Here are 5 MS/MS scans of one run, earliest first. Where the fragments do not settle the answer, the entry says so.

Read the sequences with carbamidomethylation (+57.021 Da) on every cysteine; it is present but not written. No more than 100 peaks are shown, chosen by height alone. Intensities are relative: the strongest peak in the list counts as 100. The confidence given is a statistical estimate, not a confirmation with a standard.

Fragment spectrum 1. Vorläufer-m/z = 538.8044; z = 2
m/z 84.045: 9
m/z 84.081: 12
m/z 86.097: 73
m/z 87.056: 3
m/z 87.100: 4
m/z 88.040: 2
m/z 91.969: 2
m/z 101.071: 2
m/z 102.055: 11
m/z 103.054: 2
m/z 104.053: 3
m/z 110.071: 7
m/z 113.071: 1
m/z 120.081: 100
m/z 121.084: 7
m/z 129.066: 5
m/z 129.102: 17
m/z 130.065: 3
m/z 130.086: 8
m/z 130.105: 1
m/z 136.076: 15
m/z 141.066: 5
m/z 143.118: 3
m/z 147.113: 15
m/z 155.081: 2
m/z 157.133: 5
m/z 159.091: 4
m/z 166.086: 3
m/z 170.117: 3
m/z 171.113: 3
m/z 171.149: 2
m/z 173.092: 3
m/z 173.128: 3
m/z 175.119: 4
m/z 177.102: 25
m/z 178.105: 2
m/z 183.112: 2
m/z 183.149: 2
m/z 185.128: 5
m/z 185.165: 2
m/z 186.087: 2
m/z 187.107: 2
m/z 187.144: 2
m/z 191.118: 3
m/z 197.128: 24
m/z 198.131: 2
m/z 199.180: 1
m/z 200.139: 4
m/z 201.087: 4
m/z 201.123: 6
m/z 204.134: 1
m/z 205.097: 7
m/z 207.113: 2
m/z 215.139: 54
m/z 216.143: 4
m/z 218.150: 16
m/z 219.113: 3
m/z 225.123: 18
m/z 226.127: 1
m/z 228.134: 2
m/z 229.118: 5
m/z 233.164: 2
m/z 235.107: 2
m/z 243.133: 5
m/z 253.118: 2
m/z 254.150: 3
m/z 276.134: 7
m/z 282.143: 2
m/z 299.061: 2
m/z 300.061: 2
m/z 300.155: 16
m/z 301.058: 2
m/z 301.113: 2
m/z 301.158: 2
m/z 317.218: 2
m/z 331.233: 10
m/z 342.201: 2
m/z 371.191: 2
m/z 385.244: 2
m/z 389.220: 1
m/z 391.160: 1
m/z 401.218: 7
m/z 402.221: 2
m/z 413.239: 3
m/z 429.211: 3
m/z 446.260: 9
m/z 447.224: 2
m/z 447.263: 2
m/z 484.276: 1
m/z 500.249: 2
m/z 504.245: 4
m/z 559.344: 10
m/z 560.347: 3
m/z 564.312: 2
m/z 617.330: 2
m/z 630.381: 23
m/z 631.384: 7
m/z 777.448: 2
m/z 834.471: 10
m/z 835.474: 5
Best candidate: not identified

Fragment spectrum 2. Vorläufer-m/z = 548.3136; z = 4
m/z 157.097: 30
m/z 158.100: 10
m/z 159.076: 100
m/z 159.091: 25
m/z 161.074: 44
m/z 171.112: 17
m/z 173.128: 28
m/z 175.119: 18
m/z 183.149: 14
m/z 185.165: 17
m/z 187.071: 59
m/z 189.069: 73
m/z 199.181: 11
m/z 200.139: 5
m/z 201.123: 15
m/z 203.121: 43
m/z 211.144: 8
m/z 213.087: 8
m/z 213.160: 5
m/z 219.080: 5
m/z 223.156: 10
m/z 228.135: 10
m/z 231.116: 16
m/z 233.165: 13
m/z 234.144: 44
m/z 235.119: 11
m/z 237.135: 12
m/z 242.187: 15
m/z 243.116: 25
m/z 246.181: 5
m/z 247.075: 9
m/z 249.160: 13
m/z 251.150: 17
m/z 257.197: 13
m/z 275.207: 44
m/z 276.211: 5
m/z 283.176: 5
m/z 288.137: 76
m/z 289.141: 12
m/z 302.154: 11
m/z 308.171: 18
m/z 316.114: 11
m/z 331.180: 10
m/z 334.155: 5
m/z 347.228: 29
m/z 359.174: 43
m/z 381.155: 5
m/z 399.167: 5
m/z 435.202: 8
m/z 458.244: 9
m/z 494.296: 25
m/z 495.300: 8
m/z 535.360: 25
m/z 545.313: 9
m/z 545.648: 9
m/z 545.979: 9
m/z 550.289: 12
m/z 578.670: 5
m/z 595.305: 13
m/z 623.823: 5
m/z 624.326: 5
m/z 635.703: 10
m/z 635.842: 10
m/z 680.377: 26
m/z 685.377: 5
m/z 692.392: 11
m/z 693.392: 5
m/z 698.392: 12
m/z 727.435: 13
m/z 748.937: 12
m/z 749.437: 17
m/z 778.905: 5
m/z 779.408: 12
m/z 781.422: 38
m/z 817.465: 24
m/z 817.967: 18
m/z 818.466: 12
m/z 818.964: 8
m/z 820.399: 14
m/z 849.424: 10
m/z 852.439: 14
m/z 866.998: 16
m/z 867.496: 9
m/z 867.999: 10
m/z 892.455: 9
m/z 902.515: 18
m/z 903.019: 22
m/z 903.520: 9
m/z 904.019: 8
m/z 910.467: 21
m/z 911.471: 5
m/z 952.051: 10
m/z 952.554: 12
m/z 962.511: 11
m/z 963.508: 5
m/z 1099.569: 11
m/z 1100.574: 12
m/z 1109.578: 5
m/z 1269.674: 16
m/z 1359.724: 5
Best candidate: VGMVAVHLFRPFSVDFLKK, 99%
Calculated monoisotopic mass: 2189.2183 Da; Error: +3.2 ppm; Cleavages seen: 9 of 18; Residues the ladder does not order: V1-G2, F9-D15, F16-L17
Ion assignments: b2 (157.10); b2 13C (158.10); y2-18 (257.20); y2 (275.21); y2 13C (276.21); b3 (288.14); b3 13C (289.14); b5 (458.24); y4 (535.36); y13^3+ (545.31); y13^3+ 13C (545.65); y13^3+ 13C2 (545.98); y11^2+ (692.39); y12^2+ (748.94); y12^2+ 13C (749.44); y13^2+ (817.47); y13^2+ 13C (817.97); y13^2+ 13C2 (818.47); y13^2+ 13C3 (818.96); y14^2+ (867.00); y14^2+ 13C (867.50); y14^2+ 13C2 (868.00); y15^2+ (902.52); y15^2+ 13C (903.02); y15^2+ 13C2 (903.52); y15^2+ 13C3 (904.02); y16^2+ (952.05); y16^2+ 13C (952.55)

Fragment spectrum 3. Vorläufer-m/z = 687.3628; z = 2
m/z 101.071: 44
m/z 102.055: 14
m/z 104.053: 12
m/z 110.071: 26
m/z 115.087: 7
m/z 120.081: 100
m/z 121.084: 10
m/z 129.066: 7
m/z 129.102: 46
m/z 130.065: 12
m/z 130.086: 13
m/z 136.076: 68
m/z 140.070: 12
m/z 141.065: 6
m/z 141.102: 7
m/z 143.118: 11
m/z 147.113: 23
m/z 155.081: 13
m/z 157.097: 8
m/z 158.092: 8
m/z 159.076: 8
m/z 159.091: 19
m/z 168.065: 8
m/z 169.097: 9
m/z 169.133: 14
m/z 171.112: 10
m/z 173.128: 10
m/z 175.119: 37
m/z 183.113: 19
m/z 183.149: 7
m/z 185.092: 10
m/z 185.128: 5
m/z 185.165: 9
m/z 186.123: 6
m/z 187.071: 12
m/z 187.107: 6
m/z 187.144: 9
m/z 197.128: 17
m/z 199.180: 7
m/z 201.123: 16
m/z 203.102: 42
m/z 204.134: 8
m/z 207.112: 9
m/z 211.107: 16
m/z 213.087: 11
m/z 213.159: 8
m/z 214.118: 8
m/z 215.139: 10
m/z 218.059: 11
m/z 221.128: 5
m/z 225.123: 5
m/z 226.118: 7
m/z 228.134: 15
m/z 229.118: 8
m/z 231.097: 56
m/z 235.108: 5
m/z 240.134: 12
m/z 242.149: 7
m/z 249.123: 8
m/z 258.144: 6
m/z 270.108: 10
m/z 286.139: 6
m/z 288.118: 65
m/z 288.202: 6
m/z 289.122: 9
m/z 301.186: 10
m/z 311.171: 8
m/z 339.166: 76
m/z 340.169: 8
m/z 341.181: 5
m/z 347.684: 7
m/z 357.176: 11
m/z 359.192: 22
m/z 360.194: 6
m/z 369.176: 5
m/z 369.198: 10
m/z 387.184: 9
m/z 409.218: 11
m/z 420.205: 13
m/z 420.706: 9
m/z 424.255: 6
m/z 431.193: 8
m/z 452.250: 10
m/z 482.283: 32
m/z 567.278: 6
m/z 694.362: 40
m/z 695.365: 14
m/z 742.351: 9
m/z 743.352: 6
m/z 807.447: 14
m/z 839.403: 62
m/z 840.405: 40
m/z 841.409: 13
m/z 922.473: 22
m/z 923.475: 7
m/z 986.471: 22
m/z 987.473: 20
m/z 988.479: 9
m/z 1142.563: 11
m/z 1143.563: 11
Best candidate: (-17.03)-QIQVDLPDIGHR, 80%; alternatively anything else, 20%
Ion assignments: imm. Q (101.07); imm. H (110.07); y1-17 (158.09); y1 (175.12); a2 (197.13); b2-18 (207.11); b2 (225.12); DIG internal (286.14); y6^2+ (347.68); y3 (369.20); a4 (424.26); b4 (452.25); y4 (482.28); b5 (567.28); y6 (694.36); y6 13C (695.37); y7 (807.45); y8 (922.47); y8 13C (923.48)

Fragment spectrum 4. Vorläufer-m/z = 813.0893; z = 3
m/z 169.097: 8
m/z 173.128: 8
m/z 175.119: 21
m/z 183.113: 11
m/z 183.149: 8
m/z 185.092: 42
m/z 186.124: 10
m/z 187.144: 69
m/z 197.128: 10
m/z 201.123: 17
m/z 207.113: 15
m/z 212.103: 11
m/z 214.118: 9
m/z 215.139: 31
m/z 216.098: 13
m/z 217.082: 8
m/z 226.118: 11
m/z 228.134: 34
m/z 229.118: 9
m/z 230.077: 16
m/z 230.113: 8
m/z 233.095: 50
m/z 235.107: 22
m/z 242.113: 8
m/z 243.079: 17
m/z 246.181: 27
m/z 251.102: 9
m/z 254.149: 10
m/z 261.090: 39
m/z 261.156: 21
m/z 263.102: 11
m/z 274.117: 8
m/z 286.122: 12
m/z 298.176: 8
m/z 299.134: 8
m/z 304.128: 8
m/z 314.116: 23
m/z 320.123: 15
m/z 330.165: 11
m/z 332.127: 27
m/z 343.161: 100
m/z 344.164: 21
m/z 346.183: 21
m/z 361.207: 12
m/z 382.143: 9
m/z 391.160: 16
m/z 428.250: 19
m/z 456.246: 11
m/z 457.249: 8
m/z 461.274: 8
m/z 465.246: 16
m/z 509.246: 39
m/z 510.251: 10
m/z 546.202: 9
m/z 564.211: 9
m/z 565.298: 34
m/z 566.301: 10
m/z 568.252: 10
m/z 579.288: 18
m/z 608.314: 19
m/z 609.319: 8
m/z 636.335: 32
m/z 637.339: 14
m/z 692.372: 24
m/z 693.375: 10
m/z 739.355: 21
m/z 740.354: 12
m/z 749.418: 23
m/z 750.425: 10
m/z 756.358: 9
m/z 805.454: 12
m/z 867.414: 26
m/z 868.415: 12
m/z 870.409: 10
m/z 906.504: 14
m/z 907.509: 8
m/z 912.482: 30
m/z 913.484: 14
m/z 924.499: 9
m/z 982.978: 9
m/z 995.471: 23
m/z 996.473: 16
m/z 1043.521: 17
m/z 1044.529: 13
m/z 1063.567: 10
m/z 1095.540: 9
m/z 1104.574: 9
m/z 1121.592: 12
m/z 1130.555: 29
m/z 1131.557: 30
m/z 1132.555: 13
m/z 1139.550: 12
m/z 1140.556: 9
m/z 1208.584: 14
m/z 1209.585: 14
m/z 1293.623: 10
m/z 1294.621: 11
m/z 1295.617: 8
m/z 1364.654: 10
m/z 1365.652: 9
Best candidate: unknown
Part of the spectrum fits: EMAYSMYLAGFDVK (2+, m/z 812.87): y2 (246.18); b2 (261.09); b3 (332.13); y3 (361.21); y5 (565.30); y6 (636.34); y7 (749.42); y8 (912.48); y9 (1043.52); y10 (1130.56); y11 (1293.62); y12 (1364.65)

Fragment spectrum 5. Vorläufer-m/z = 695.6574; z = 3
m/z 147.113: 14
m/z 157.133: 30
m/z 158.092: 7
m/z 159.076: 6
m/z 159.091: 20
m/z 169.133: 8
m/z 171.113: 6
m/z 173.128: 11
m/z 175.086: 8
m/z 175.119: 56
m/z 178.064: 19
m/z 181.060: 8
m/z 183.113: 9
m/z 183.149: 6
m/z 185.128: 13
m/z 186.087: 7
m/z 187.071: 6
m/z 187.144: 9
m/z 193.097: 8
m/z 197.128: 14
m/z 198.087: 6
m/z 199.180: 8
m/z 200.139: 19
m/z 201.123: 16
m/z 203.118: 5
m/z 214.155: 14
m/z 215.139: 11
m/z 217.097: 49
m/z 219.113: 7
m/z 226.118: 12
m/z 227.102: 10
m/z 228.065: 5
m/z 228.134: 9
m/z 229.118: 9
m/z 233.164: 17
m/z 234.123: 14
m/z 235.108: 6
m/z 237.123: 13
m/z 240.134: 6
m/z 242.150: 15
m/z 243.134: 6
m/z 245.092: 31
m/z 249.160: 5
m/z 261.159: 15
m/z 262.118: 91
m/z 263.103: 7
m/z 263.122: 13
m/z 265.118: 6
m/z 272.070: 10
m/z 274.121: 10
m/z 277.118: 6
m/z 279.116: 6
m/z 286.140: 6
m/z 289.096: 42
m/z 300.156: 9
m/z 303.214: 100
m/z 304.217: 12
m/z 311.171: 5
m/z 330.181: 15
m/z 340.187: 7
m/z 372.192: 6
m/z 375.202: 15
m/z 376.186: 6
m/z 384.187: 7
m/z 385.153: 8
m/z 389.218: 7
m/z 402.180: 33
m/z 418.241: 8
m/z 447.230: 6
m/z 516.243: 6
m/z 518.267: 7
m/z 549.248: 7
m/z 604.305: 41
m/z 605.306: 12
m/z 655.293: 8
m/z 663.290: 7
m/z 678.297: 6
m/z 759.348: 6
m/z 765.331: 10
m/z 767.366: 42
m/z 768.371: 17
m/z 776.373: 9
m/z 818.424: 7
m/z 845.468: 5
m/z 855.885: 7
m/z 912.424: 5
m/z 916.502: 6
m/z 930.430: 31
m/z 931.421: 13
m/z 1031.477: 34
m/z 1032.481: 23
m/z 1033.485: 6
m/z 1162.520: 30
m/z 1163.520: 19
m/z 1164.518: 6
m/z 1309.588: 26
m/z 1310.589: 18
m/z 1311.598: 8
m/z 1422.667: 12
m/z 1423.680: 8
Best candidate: FNICQLFMTYYGEDKR, 99%
Calculated monoisotopic mass: 2083.9496 Da; Error: +0.4 ppm; Cleavages seen: 12 of 15; Residues the ladder does not order: F1-N2, C4-Q5, G12-E13
Ion assignments: y1-17 (158.09); GE-28 internal (159.08); y1 (175.12); GE internal (187.07); NI-28 internal (200.14); QL-28 internal (214.16); NI internal (228.13); LF-28 internal (233.16); a2 (234.12); TY-28 internal (237.12); QL internal (242.15); b2-17 (245.09); LF internal (261.16); b2 (262.12); b2 13C (263.12); TY internal (265.12); IC internal (274.12); FM internal (279.12); CQ internal (289.10); y2 (303.21); y2 13C (304.22); b3 (375.20); y6^2+ (384.19); QLF internal (389.22); ICQ internal (402.18); y3 (418.24); y8^2+ (516.24); CQLF internal (549.25); y5 (604.31); y5 13C (605.31); y10^2+ (655.29); b5 (663.29); b6-17 (759.35); y6 (767.37); y6 13C (768.37); b6 (776.37); y13^2+ (855.89); y14^2+ (912.42); y7 (930.43); y8 (1031.48); y8 13C (1032.48); y8 13C2 (1033.49); y9 (1162.52); y9 13C (1163.52); y9 13C2 (1164.52); y10 (1309.59); y10 13C (1310.59); y10 13C2 (1311.60); y11 (1422.67); y11 13C (1423.68)

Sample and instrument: Proteolysis: trypsin. Instrument used: Q Exactive. Fragmentation used: HCD.